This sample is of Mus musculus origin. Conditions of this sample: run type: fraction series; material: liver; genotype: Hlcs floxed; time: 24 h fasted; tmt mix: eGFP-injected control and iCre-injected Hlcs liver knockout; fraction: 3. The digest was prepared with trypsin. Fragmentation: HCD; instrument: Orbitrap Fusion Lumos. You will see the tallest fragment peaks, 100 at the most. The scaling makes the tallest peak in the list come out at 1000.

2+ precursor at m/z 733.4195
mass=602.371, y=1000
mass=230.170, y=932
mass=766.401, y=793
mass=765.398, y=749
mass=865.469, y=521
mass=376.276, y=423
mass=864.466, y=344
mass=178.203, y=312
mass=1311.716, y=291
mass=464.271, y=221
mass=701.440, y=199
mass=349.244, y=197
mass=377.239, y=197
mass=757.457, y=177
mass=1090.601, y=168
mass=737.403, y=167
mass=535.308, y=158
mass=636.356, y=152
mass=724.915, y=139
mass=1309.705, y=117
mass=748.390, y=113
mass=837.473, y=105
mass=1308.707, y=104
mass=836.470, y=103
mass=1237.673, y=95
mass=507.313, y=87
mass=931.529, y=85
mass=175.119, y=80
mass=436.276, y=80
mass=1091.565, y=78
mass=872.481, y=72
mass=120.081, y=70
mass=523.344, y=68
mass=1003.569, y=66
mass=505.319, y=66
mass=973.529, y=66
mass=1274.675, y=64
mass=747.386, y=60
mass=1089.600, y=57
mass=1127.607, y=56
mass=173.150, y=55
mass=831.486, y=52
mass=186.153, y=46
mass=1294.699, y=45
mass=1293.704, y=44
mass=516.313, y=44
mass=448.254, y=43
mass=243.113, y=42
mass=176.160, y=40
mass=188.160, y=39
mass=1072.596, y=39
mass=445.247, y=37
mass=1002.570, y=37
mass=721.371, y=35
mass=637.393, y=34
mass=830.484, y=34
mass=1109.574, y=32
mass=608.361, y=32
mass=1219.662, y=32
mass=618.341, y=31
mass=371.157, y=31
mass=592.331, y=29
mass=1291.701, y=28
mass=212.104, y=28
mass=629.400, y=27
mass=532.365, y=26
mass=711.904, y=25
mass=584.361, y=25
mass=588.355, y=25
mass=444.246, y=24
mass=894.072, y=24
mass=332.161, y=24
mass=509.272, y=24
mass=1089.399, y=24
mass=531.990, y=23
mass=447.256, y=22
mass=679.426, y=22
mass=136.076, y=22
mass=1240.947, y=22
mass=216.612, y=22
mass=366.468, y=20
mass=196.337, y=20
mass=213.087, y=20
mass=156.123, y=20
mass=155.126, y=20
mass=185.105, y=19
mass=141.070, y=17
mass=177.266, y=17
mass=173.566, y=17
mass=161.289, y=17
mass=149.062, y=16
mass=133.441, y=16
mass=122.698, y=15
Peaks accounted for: imm(F) (120.081) | tag ion (230.170) | a1 (349.244) | y1 (376.276) | b1 (377.239) | a2 (436.276) | b2 (464.271) | y2 (505.319) | a3 (507.313) | b3 (535.308) | y3-H2O (584.361) | y3 (602.371) | a4 (608.361) | b4-H2O (618.341) | b4 (636.356) | y4 (701.440) | a5 (737.403) | b5-H2O (747.386) | b5 (765.398) | y5 (830.484) | a6 (836.470) | a6 isotope (837.473) | b6 (864.466) | y6 (931.529) | y7 (1002.570) | y8 (1089.600)
Possible sequences:
- (+229.16)-FSATEVPEK(+229.16) | 99%
Formula: C61[13C]8H110N12[15N]2O20
Monoisotopic mass: 1464.8230 Da
Precursor mass error: +1.0 ppm
Backbone bonds with an ion: 8 of 8
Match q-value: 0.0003
From protein: Complement component C9 (C9, P06683)
Species: Mus musculus
Order taken from the database: none